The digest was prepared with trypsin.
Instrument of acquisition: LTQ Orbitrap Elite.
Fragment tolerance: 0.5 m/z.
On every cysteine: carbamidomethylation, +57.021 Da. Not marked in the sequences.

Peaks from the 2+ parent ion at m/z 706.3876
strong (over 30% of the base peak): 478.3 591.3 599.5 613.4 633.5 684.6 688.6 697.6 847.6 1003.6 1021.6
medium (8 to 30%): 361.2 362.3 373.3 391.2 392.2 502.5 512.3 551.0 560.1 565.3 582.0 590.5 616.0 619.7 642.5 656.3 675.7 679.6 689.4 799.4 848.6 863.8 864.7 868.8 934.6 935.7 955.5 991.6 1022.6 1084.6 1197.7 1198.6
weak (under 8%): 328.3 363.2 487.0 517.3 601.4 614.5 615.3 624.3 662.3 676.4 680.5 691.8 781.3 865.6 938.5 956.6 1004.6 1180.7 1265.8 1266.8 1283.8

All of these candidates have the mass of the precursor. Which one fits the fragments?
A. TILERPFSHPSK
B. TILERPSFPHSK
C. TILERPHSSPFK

The peptide is TILERPHSSPFK (C).

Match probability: 0.99
Assigned peaks:
mz,ion
328.3,b3
373.3,y3-18
391.2,y3
392.2,y3 13C
478.3,y4
560.1,b10^2
565.3,y5
590.5,y10-18^2
599.5,y10^2
613.4,b5
614.5,b5 13C
633.5,b11^2
697.6,precursor-18^2
781.3,y7-18
799.4,y7
847.6,b7
848.6,b7 13C
934.6,b8
935.7,b8 13C
938.5,y8-17
955.5,y8
956.6,y8 13C
1003.6,b9-18
1021.6,b9
1022.6,b9 13C
1084.6,y9
1180.7,y10-17
1197.7,y10
1265.8,b11
1266.8,b11 13C